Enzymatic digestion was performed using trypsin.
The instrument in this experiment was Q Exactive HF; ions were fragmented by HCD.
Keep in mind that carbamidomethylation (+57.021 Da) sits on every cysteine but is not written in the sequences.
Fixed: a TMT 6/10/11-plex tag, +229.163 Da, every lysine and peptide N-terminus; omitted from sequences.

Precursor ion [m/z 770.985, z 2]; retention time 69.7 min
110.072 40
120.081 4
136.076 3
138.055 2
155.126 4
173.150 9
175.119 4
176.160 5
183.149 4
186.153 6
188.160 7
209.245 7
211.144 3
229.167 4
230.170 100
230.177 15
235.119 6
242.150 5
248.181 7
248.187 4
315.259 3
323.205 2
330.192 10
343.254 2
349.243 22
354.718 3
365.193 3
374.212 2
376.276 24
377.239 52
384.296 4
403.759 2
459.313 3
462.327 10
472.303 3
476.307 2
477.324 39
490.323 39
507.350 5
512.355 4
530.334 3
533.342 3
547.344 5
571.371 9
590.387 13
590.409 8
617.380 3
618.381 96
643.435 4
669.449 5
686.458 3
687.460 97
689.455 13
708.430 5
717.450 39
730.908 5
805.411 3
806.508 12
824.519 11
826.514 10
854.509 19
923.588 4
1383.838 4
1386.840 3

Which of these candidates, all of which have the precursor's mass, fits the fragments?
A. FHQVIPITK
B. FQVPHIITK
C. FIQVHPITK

(C)
Matched b and y ions: 6 for A, 4 for B and 11 for C.

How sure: secure
Matched peaks: y1 = 376.28, y2 = 477.32, y3 = 590.41, y4 = 687.46, y5 = 824.52, y6 = 923.59, b1 = 377.24, b2 = 490.32, b3 = 618.38, b4 = 717.45, b5 = 854.51, y2-18 = 459.31, y4-18 = 669.45, y5-18 = 806.51, y5-18^2+ = 403.76, a1 = 349.24, a2 = 462.33, a3 = 590.39, a4 = 689.46, a5 = 826.51, int(PI-28) = 183.15, int(PI) = 211.14, int(HP) = 235.12, int(IQ) = 242.15, int(QVH) = 365.19, imm(H) = 110.07, imm(F) = 120.08, intact tag = 230.17